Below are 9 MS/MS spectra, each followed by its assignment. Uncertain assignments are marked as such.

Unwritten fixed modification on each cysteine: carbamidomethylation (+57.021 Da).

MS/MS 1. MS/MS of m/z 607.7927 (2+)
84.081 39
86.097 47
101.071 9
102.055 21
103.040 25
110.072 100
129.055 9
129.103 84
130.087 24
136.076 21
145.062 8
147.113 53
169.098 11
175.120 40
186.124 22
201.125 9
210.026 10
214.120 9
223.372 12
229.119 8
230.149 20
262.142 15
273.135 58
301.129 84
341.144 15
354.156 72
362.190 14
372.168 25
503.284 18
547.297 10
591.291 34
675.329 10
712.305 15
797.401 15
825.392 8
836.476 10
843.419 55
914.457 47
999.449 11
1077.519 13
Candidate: HYAPAGDIQDK 99%
Assignments: 147.113 is y1, 262.142 is y2, 503.284 is y4, 675.329 is y6, 843.419 is y8, 914.457 is y9, 1077.519 is y10, 301.129 is b2, 372.168 is b3, 712.305 is b7, 825.392 is b8, 129.103 is y1-18, 130.087 is y1-17, 354.156 is b3-18, 273.135 is a2, 169.098 is internal AP, 201.125 is internal DI-28, 229.119 is internal DI, 341.144 is internal PAGD, 84.081 is imm(K-17), 86.097 is imm(L/I), 101.071 is imm(Q), 110.072 is imm(H), 136.076 is imm(Y)

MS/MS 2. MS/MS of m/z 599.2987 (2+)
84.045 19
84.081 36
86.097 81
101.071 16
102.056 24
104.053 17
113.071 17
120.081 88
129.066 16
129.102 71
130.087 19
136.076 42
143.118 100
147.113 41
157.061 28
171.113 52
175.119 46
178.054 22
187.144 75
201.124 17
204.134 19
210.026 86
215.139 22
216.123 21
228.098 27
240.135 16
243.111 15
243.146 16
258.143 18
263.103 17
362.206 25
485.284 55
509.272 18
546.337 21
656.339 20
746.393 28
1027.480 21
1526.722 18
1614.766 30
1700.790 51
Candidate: AVENQFFSQK 99%
Assignments: 147.113 is y1, 362.206 is y3, 509.272 is y4, 656.339 is y5, 1027.480 is y8, 171.113 is b2, 129.102 is y1-18, 130.087 is y1-17, 258.143 is y2-17, 143.118 is a2, 84.045 is imm(E-18), 84.081 is imm(K-17), 101.071 is imm(Q), 102.056 is imm(E), 120.081 is imm(F)

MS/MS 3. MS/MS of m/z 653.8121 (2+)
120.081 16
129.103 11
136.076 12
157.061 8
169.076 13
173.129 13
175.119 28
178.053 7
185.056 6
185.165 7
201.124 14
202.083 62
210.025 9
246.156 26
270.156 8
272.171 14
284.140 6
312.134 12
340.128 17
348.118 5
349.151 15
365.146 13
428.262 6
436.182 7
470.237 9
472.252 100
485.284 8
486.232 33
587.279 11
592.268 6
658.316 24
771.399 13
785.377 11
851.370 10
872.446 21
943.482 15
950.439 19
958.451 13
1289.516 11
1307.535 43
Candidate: NSFSSSKPDHAK with an M+2 precursor 65% / something unlisted 35%
Assignments: 470.237 is y4, 202.083 is b2, 349.151 is b3, 436.182 is b4, 129.103 is y1-18, 201.124 is y2-17, 587.279 is y11-17^2+, 185.056 is b2-17, 120.081 is imm(F)

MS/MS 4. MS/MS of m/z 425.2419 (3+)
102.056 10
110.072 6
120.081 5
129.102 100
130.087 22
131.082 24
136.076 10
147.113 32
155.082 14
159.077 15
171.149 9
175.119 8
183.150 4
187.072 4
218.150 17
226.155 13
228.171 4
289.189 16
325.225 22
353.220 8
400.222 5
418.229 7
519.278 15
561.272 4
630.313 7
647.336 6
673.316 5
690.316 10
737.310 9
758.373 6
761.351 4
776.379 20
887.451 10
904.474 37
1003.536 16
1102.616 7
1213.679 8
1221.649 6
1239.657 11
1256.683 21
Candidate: (+43.01)-KVVKEQTEAAK 90%
Assignments: 147.113 is y1, 218.150 is y2, 289.189 is y3, 418.229 is y4, 519.278 is y5, 647.336 is y6, 776.379 is y7, 904.474 is y8, 1003.536 is y9, 1102.616 is y10, 129.102 is y1-18, 130.087 is y1-17, 400.222 is y4-18, 630.313 is y6-17, 758.373 is y7-18, 887.451 is y8-17, 353.220 is b3-17, 228.171 is internal VK, 102.056 is imm(E)

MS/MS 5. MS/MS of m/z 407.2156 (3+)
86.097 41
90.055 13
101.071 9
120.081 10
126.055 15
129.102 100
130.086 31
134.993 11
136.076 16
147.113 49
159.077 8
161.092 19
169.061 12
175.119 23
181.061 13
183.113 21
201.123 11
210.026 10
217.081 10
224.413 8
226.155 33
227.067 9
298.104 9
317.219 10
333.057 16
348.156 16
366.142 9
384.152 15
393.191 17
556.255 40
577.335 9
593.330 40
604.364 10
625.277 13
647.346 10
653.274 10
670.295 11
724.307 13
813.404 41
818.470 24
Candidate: QDASPKP(+15.99)YAVK 35% / something unlisted 65%
Assignments: 147.113 is y1, 317.219 is y3, 593.330 is y5, 818.470 is y7, 129.102 is y1-18, 130.086 is y1-17, 227.067 is b2-17, 298.104 is b3-17, 384.152 is b4-18, 101.071 is a1, 348.156 is internal P(+15.99)YA, 136.076 is imm(Y)

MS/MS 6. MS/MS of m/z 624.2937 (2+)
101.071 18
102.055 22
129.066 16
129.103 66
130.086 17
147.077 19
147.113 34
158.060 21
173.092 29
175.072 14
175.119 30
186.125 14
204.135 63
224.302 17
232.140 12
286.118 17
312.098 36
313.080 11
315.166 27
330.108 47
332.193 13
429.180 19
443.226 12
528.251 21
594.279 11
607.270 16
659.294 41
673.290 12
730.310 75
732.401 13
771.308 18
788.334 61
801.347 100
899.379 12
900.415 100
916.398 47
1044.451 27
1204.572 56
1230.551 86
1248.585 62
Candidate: (+43.01)-NRDVMEQQGK 70% / something unlisted 30%
Assignments: 147.113 is y1, 204.135 is y2, 332.193 is y3, 429.180 is b3, 528.251 is b4, 659.294 is b5, 788.334 is b6, 916.398 is b7, 1044.451 is b8, 129.103 is y1-18, 130.086 is y1-17, 186.125 is y2-18, 315.166 is y3-17, 443.226 is y4-17, 771.308 is b6-17, 899.379 is b7-17, 101.071 is imm(Q), 102.055 is imm(E)

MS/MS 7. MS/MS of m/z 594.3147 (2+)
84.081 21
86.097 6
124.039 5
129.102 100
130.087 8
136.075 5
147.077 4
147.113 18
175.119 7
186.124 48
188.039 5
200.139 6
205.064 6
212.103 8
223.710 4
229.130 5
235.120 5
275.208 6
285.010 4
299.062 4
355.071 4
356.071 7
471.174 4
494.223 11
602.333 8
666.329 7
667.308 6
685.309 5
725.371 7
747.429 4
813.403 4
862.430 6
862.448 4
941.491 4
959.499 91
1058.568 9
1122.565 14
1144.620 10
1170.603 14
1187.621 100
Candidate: QVPHLEHNGR with an M+1 precursor 80% / something unlisted 20%
Assignments: 175.119 is y1, 725.371 is y6, 862.430 is y7, 200.139 is a2, 86.097 is imm(L/I)

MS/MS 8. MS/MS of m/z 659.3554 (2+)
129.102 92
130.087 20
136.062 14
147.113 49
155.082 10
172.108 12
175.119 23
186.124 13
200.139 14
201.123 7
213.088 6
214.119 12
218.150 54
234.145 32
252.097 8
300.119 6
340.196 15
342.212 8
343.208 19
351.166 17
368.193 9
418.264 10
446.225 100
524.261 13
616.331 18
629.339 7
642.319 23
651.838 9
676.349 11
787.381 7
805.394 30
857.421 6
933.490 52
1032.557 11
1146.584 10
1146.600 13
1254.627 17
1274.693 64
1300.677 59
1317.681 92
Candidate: (+43.01)-KNVKEEETVAK 90%
Assignments: 147.113 is y1, 218.150 is y2, 418.264 is y4, 676.349 is y6, 805.394 is y7, 933.490 is y8, 1032.557 is y9, 1146.600 is y10, 172.108 is b1, 129.102 is y1-18, 130.087 is y1-17, 200.139 is y2-18, 201.123 is y2-17, 787.381 is y7-18, 368.193 is b3-17, 342.212 is internal NVK

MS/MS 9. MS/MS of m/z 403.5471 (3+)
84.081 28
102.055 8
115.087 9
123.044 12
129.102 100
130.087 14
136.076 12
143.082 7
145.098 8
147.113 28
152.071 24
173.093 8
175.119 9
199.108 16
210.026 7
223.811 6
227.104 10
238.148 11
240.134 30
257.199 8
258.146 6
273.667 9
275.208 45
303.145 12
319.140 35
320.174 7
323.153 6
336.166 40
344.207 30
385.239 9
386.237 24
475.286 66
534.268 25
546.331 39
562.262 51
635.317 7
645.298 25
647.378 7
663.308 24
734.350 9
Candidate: YRP(+15.99)ETAAEKK 70% / something unlisted 30%
Assignments: 147.113 is y1, 275.208 is y2, 475.286 is y4, 238.148 is y4^2+, 546.331 is y5, 273.667 is y5^2+, 647.378 is y6, 320.174 is b2, 562.262 is b4, 663.308 is b5, 734.350 is b6, 129.102 is y1-18, 130.087 is y1-17, 257.199 is y2-18, 386.237 is y3-18, 303.145 is b2-17, 645.298 is b5-18, 323.153 is b5-18^2+, 534.268 is a4, 635.317 is a5, 115.087 is internal AA-28, 143.082 is internal AA, 145.098 is internal TA-28, 173.093 is internal TA, 240.134 is internal EK-18, 258.146 is internal EK, 84.081 is imm(K-17), 102.055 is imm(E), 136.076 is imm(Y)

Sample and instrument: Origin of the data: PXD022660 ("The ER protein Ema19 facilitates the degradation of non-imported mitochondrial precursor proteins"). The study covers Chlamydomonas reinhardtii and Saccharomyces cerevisiae. The study asks how the ER membrane protein Ema19 affects the fate of mitochondrial precursor proteins that fail to be imported in yeast. enzyme=trypsin. The instrument used was Q Exactive HF. The peak lists were processed by MaxQuant, which moves fragments of known charge to their 1+ m/z.